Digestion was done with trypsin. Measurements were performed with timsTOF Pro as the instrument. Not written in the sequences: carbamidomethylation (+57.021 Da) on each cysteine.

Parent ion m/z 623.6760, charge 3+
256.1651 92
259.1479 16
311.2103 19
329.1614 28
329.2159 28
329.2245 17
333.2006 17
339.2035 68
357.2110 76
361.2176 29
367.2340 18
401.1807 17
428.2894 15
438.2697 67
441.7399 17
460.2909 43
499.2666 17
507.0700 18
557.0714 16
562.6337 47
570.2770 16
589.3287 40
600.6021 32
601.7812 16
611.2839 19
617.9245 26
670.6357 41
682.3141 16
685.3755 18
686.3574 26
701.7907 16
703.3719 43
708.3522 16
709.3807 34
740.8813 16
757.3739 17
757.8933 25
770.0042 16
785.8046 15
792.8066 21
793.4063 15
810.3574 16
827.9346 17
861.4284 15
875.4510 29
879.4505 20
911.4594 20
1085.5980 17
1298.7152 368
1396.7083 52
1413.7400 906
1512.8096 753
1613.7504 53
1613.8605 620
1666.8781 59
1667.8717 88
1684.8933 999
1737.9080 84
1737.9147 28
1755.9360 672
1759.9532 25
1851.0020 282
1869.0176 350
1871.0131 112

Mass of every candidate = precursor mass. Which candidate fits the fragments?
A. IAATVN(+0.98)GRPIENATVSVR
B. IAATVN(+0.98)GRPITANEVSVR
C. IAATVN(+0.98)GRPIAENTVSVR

Candidate B.

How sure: very high, 98%
Interpreted peaks:
b3	256.1651
a4	329.2159
b4-H2O	339.2035
b4	357.2110
y3	361.2176
b5-H2O	438.2697
y4	460.2909
y5	589.3287
y6	703.3719
y7-NH3	757.3739
y8	875.4510
y10	1085.5980
y12	1298.7152
y13-NH3	1396.7083
y13	1413.7400
y14	1512.8096
y15	1613.8605
y16-H2O	1666.8781
y16-NH3	1667.8717
y16	1684.8933
y17-H2O	1737.9147
y17	1755.9360
parent	1869.0176